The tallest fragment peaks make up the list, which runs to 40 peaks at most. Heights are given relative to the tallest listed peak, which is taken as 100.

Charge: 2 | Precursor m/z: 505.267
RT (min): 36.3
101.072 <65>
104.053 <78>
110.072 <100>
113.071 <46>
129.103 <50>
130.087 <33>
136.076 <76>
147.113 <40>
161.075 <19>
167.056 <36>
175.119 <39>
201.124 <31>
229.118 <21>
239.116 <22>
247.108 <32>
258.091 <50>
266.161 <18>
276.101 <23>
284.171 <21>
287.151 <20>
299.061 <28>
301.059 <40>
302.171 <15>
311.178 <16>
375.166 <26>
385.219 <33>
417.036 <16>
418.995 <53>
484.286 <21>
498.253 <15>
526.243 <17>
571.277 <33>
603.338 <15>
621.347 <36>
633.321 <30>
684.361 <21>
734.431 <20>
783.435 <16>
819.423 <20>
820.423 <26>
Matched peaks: 147.113 -> y1 +K, 284.171 -> y2 +H, 385.219 -> y3 +T, 484.286 -> y4 +V, 621.347 -> y5 +H, 311.178 -> y5++, 734.431 -> y6 +L, 276.101 -> b3 +GSM, 526.243 -> b5 +LH, 129.103 -> y1-H2O, 130.087 -> y1-NH3, 266.161 -> y2-H2O, 603.338 -> y5-H2O, 302.171 -> y5-H2O++, 258.091 -> b3-H2O, 498.253 -> a5, 104.053 -> imm(M), 110.072 -> imm(H)
First choice: GSMLHVTHK, very strong, 99%
PTMs: none | Explained intensity: 46% | Cleavages seen: 6 of 8 | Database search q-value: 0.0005 | Precursor neutral mass: 1008.519 Da | Peptide ends: one end was not made by the enzyme | Residues the ladder does not order: G1-M3

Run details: The protease here was trypsin. Which instrument and fragmentation? Q Exactive HF and HCD.